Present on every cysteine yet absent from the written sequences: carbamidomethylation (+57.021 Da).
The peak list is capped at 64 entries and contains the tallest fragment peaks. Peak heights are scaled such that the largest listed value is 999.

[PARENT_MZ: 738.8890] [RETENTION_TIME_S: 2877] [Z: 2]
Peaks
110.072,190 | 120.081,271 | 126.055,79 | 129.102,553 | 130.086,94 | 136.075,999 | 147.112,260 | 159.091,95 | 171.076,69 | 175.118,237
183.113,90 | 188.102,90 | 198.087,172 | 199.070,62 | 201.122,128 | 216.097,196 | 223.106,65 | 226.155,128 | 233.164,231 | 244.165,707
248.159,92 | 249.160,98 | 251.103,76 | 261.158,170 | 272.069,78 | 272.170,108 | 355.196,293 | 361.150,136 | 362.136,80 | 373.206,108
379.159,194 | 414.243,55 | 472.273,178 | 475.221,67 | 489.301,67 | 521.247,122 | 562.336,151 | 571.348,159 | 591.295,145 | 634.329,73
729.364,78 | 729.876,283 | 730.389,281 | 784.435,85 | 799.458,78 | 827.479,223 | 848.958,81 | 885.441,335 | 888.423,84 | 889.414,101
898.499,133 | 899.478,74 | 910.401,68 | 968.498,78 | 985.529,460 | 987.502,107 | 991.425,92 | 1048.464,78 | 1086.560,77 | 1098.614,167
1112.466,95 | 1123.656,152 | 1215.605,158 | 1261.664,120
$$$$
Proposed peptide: QSYLSNNVVVEPK
Confidence in the match: high, 99%
Also possible: none close
Calculated monoisotopic mass: 1475.7620 Da; Mass error: +1.0 ppm; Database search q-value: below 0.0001; Taxon: Nasonia vitripennis; Neutral mass: 1475.763 Da
Explained peaks:
ion	m/z
y1	147.112
y2	244.165
y3	373.206
y4	472.273
y5	571.348
y8	898.499
y9	985.529
y10	1098.614
y11	1261.664
b2	216.097
b3	379.159
y1-H2O	129.102
y1-NH3	130.086
y2-H2O	226.155
y3-H2O	355.196
y9-NH3	968.498
b2-H2O	198.087
b2-NH3	199.070
b3-H2O	361.150
b3-NH3	362.136
b4-NH3	475.221
b8-H2O	888.423
b10-H2O	1086.560
b11-H2O	1215.605
a2	188.102
prec-H2O++	729.876
internal-LS-H2O	183.113
internal-LS	201.122
internal-SY-CO	223.106
internal-SY	251.103
imm(Y)	136.075

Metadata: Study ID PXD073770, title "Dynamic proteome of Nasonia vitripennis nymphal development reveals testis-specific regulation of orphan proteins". The biological material was derived from Nasonia vitripennis. Proteolysis was carried out with trypsin. Instrument | Q Exactive HF.